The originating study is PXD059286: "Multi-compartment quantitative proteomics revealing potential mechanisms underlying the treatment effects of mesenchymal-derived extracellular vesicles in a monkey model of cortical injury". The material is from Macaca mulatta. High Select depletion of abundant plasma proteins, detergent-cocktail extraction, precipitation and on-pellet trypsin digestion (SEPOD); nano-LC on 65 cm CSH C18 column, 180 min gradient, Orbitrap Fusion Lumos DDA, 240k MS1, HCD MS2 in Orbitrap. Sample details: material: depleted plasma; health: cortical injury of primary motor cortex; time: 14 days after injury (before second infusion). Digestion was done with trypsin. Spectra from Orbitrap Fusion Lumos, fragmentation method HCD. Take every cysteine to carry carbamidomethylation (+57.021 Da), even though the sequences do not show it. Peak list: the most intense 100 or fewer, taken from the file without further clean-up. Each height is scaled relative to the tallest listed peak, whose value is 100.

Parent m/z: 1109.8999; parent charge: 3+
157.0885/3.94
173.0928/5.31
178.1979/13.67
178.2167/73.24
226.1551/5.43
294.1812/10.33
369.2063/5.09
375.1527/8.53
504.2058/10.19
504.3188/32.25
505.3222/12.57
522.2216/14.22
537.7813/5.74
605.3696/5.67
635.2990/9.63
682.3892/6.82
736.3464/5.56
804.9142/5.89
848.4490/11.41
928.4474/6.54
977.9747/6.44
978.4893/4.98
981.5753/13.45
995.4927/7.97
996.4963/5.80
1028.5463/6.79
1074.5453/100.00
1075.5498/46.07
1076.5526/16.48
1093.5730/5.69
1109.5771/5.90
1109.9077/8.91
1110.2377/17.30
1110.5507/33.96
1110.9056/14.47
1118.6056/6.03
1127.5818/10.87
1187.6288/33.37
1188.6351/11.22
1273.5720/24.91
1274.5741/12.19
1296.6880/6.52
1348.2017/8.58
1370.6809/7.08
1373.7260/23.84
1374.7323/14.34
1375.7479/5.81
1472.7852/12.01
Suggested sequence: TASDFITKMDYPKQTQVSVLPEGGETPLFK - 0.99
Modifications: none | Elemental formula: C150H235N35O48S | Precursor mass error: +1.0 ppm | Matched intensity: 67% | Cleavages seen: 15 of 29 | Neutral mass: 3326.678 Da
Marked peaks:
m/z 173.09: b2
m/z 226.16: int. PK
m/z 294.18: y2
m/z 375.15: b4
m/z 504.21: b5-H2O
m/z 504.32: y4
m/z 505.32: y4 M+1
m/z 522.22: b5
m/z 537.78: y10++
m/z 605.37: y5
m/z 635.30: b6
m/z 682.39: int. PKQTQV
m/z 736.35: b7
m/z 848.45: y8
m/z 928.45: b16++
m/z 977.97: b17++
m/z 995.49: b9
m/z 996.50: b9 M+1
m/z 1074.55: y10
m/z 1075.55: y10 M+1
m/z 1076.55: y10 M+2
m/z 1127.58: b20++
m/z 1187.63: y11
m/z 1188.64: y11 M+1
m/z 1273.57: b11
m/z 1274.57: b11 M+1
m/z 1296.69: y23++
m/z 1373.73: y13
m/z 1374.73: y13 M+1
m/z 1472.79: y14